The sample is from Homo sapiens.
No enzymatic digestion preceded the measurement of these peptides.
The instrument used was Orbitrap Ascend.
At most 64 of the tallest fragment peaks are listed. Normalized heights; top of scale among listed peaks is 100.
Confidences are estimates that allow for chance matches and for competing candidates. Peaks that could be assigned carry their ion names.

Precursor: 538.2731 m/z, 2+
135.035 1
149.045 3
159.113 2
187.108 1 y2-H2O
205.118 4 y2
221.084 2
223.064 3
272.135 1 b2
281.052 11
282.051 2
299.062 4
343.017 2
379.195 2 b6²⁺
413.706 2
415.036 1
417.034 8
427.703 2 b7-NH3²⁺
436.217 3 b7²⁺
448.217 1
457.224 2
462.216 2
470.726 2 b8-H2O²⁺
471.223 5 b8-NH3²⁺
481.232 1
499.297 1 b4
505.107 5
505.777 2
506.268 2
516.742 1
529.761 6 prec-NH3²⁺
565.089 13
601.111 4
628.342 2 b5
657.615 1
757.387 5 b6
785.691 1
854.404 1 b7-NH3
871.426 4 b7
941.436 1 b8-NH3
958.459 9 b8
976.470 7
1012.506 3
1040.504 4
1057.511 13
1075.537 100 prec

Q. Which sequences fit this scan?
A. {"RDKVEENSV": 0.99}

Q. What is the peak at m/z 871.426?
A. The m/z 871.426 peak is b7, meaning the first 7 residues (RDKVEEN), charge 1+.

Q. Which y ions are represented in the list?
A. y2.